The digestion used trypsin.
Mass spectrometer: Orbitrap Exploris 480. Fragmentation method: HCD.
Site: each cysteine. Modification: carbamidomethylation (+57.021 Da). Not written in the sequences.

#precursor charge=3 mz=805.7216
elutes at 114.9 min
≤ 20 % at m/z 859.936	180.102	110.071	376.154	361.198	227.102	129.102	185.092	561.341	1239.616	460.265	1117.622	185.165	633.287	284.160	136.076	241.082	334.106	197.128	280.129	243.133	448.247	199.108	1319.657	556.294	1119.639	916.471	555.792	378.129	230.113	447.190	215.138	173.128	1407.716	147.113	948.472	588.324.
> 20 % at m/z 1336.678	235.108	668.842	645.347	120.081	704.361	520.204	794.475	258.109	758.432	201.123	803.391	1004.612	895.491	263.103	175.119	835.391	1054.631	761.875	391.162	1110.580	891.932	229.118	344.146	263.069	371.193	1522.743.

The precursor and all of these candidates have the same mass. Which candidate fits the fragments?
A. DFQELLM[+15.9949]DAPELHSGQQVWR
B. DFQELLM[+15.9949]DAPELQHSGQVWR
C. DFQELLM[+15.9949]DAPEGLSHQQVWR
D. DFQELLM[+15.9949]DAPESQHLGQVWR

Result: D, DFQELLM[+15.9949]DAPESQHLGQVWR. Matched b and y fragment ions: 20 for A, 21 for B, 20 for C and 24 for D.

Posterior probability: 99%
Peak identities: y1 at 175.119 | y2 at 361.198 | y3 at 460.265 | y4 at 588.324 | y5 at 645.347 | y6 at 758.432 | y7 at 895.491 | y7^2 at 448.247 | y9 at 1110.580 | y9^2 at 555.792 | y10 at 1239.616 | y11 at 1336.678 | y11^2 at 668.842 | y12 at 1407.716 | y12^2 at 704.361 | y13 at 1522.743 | y13^2 at 761.875 | y14^2 at 835.391 | y15^2 at 891.932 | y16^2 at 948.472 | b2 at 263.103 | b3 at 391.162 | b4 at 520.204 | b5 at 633.287 | y11-17 at 1319.657 | y14-64^2 at 803.391 | y15-64^2 at 859.936 | y16-64^2 at 916.471 | a2 at 235.108 | PE-28 internal at 199.108 | EL-28 internal at 215.138 | PE internal at 227.102 | QE-28 internal at 230.113 | EL internal at 243.133 | QE internal at 258.109 | M[+15.9949]D internal at 263.069 | M[+15.9949]DA internal at 334.106 | QEL internal at 371.193 | LM[+15.9949]D internal at 376.154 | LM[+15.9949]DA internal at 447.190 | imm H at 110.071 | imm F at 120.081 | y9^2 iso1 at 556.294